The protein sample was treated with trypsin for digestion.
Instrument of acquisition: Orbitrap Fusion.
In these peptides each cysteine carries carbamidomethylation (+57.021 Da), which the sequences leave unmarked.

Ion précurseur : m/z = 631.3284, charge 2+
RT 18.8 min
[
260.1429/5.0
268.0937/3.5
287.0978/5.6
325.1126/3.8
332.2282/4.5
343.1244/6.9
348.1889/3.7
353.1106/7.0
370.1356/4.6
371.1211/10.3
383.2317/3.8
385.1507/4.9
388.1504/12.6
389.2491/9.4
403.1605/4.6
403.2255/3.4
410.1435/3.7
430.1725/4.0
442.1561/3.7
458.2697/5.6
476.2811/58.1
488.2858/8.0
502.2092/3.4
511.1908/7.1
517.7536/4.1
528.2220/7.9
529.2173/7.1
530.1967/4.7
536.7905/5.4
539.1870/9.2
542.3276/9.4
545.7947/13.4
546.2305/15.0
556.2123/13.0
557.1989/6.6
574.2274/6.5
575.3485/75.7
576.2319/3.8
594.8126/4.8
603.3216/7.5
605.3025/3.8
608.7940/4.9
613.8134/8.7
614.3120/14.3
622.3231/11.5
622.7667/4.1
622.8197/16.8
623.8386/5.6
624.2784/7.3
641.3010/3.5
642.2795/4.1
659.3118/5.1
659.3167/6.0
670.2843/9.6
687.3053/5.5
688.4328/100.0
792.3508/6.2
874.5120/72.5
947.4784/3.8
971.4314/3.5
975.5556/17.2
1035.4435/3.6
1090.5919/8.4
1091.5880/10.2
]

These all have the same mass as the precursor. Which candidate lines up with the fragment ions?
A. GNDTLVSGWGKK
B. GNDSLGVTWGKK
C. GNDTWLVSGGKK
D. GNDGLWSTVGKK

Candidate C.

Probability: 0.99
What each peak is: 688.43: y7, 575.35: y6, 874.51: y8, 476.28: y5, 975.56: y9, 622.82: precursor-NH3++, 546.23: a5, 545.79: y10++, 556.21: b5-H2O, 388.15: b4, 622.32: precursor-H2O++, 371.12: b4-NH3, 1091.59: y10 isotope, 670.28: b6-NH3, 389.25: y4, 1090.59: y10, 488.29: y9++, 557.20: b5-NH3, 574.23: b5, 287.10: b3, 458.27: y5-H2O, 687.31: b6, 536.79: y10-H2O++, 659.31: a6, 385.15: internal DTW-H2O, 370.14: b4-H2O, 403.16: internal DTW, 332.23: y3